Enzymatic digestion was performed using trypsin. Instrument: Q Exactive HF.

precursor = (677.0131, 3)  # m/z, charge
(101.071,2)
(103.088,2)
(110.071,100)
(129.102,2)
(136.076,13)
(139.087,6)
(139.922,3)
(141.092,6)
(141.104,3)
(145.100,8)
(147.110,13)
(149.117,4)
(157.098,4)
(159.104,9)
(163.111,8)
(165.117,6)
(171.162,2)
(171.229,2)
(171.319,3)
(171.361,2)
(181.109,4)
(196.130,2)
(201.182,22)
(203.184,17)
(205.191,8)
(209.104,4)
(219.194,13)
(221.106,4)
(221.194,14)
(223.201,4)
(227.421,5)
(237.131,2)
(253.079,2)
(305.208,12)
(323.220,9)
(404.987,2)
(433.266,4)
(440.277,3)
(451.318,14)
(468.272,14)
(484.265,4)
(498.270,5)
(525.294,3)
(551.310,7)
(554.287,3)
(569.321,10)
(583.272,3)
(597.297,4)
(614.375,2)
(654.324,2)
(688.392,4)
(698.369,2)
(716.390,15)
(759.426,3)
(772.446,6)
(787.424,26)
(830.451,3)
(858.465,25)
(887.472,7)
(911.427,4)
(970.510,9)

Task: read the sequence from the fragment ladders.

The neutral mass is 2028.017 Da for the 3+ precursor at m/z 677.0131.

y ions, from the C-terminus, starting at water plus a proton (19.018):
y1 451.318: +432.300 = K(+304.21)
y2 614.375: +163.057 = Y
y4 772.446: +158.071 = tentatively A + S, or G + T, order unknown
y5 887.472: +115.026 = D
Spacing between the final y ion and MH+: 1141.55 = an unassigned stretch

From the N-terminus, the b series, with one proton (1.007) as its origin:
b1 468.272: +467.265 = Y with the terminal +304.21
b2 569.321: +101.049 = T
b3 716.390: +147.069 = F
b4 787.424: +71.034 = A
b5 858.465: +71.041 = A

The complement of y 887.472 lies 284.10 from b 858.465: tentatively H + M(+15.99), order unknown

Together the steps give [+304.2054]-YTFAA<284.10>D<158.071>YK[+304.2054], with each open stretch written as its mass.

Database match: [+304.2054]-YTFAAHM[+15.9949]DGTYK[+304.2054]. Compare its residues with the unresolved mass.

HM[+15.9949] accounts for the 284.10 gap (calc. 284.094).
GT accounts for the 158.071 gap (calc. 158.069).
Total: 2028.024 Da calculated, 2028.017 Da from the precursor.

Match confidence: 0.99
What each peak is:
y1: 451.318
y2: 614.375
y4: 772.446
y5: 887.472
b1: 468.272
b2: 569.321
b3: 716.390
b4: 787.424
b5: 858.465
b6^2: 498.270
y6-CH4SO: 970.510
b2-H2O: 551.310
b3-H2O: 698.369
a1: 440.277
a3: 688.392
a4: 759.426
internal-AH-CO: 181.109
internal-AH: 209.104
imm H: 110.071
imm Y: 136.076